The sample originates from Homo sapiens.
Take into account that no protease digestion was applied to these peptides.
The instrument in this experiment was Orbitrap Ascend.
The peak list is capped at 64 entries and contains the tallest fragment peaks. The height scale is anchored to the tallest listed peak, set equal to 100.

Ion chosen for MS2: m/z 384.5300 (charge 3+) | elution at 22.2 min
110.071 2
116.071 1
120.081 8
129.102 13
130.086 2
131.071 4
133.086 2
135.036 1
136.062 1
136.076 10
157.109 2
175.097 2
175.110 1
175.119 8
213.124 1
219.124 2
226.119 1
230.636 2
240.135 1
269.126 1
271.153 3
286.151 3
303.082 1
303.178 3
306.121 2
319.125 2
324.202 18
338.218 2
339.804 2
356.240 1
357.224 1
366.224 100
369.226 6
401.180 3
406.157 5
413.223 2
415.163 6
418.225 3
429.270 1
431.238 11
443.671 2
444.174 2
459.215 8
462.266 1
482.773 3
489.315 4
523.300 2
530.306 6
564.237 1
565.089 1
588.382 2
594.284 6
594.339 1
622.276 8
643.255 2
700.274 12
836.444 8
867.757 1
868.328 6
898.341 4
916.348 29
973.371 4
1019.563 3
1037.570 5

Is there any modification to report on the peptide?
None.

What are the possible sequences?
RNMGYVQQR - 99%

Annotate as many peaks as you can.
136.076 → Imm-Y
157.109 → y1-H2O
175.119 → y1
271.153 → b2
286.151 → y2-NH3
303.178 → y2
413.223 → y3-H2O
431.238 → y3
459.215 → b4
530.306 → y4
594.284 → a5
622.276 → b5

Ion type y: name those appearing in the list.
y1, y2, y3 and y4.